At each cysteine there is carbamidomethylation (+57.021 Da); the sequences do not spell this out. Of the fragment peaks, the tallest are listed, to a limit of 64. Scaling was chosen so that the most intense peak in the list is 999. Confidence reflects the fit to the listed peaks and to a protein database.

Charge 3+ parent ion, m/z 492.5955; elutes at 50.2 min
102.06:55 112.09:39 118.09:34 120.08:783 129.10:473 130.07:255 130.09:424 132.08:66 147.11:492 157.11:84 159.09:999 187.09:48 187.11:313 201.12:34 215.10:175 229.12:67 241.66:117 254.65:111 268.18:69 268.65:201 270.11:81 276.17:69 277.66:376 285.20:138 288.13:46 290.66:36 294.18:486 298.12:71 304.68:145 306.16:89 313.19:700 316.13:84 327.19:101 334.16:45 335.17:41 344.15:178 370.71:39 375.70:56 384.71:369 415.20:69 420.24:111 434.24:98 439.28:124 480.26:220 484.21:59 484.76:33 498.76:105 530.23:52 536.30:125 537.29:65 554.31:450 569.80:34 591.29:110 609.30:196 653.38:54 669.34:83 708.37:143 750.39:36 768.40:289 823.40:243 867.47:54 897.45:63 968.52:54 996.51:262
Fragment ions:
147.11,y1 +K
294.18,y2 +F
480.26,y3 +W
609.30,y4 +E
708.37,y5 +V
823.40,y6 +D
285.20,b2 +RK
439.28,b4 +PG
554.31,b5 +D
277.66,b5++
653.38,b6 +V
327.19,b6++
768.40,b7 +D
384.71,b7++
867.47,b8 +V
434.24,b8++
996.51,b9 +E
498.76,b9++
129.10,y1-H2O
130.09,y1-NH3
276.17,y2-H2O
591.29,y4-H2O
268.18,b2-NH3
536.30,b5-H2O
537.29,b5-NH3
268.65,b5-H2O++
750.39,b7-H2O
375.70,b7-H2O++
968.52,a9
187.11,int(DV-CO)
201.12,int(VE-CO)
215.10,int(DV)
229.12,int(VE)
288.13,int(EW-CO)
298.12,int(EW-H2O)
306.16,int(WF-CO)
316.13,int(EW)
334.16,int(WF)
344.15,int(DVE)
415.20,int(VEW)
484.21,int(PGDVD)
530.23,int(DVEW)
102.06,E immonium
112.09,R-NH3 immonium
120.08,F immonium
159.09,W immonium
Candidate sequences: {"RKPGDVDVEWFK": "very strong"}
PTMs: none; Precursor mass error: +5.3 ppm; Intensity explained: 81%; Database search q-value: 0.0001

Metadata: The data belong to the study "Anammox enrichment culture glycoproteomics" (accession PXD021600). The study's record names Candidatus Kuenenia stuttgartensis and Candidatus Brocadia sapporoensis. The sample: material: enrichment culture biomass. Peptides were generated by digestion with trypsin. The instrument in this experiment was Q Exactive; ions were fragmented by HCD.